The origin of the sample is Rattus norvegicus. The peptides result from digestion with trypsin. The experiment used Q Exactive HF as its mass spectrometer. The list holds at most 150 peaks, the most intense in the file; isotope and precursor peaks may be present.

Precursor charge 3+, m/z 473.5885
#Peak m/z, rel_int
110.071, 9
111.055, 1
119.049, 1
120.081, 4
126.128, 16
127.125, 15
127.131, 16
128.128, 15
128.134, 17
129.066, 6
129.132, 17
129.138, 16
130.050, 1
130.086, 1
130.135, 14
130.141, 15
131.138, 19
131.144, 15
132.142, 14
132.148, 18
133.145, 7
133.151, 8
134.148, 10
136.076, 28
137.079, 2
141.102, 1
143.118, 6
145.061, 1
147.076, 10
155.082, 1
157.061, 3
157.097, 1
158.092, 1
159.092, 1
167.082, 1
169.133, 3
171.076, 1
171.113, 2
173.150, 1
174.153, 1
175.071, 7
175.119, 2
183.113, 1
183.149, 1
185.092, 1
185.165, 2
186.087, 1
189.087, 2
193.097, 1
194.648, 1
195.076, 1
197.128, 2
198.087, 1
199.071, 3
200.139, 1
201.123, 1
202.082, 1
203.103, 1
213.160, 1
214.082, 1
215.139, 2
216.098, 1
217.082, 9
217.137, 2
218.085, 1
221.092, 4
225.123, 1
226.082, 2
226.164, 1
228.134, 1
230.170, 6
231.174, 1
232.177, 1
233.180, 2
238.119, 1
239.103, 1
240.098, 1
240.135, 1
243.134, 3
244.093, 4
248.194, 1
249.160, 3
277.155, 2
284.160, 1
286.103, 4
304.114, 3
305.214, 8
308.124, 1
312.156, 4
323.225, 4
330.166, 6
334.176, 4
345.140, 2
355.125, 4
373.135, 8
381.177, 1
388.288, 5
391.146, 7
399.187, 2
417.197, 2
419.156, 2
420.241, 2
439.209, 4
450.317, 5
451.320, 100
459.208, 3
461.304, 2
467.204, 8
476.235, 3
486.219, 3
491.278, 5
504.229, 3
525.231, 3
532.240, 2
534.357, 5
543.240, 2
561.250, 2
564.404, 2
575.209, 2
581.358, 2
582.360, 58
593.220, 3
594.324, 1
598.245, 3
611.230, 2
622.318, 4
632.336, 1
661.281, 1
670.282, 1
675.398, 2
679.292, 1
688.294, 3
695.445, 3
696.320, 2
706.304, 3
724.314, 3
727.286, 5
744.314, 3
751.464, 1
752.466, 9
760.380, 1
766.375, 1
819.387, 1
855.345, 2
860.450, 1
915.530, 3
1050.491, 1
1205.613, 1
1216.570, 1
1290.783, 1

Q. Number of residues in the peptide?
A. 10 residues.

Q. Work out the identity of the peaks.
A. y1 = 451.320, y1²⁺ = 226.164, y2 = 582.360, y3 = 695.445, y4 = 752.466, y5 = 915.530, b2 = 175.071, b4 = 391.146, b5 = 504.229, b7 = 724.314, b2-H2O = 157.061, b3-H2O = 244.093, b4-H2O = 373.135, b5-H2O = 486.219, b7-H2O = 706.304, b8-H2O = 819.387, a2 = 147.076, a5 = 476.235, a7 = 696.320, internal GL-CO = 143.118, internal GL = 171.113, internal SE-CO = 189.087, internal YG-CO = 193.097, internal SE-H2O = 199.071, internal EI-CO = 215.139, internal SE = 217.082, internal YG = 221.092, internal EI-H2O = 225.123, internal EI = 243.134, internal IY-CO = 249.160, internal IY = 277.155, internal SSE-H2O = 286.103, internal SSE = 304.114, internal SEI-H2O = 312.156, internal SEI = 330.166, internal IYG = 334.176, internal SSEI = 417.197, imm(Y) = 136.076, whole tag = 305.214, reporter = 126.128, reporter = 127.125, reporter = 127.131, reporter = 128.128, reporter = 128.134, reporter = 129.132, reporter = 129.138, reporter = 130.135, reporter = 130.141, reporter = 131.138, reporter = 131.144, reporter = 132.142, reporter = 132.148, reporter = 133.145, reporter = 133.151, reporter = 134.148, imm(Y) M+1 = 137.079, internal SE M+1 = 218.085

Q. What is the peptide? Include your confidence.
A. SSSEIYGLMK[TMTpro] [0.99]

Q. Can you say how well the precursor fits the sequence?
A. The calculated m/z is 473.5889, so the error is -0.8 ppm.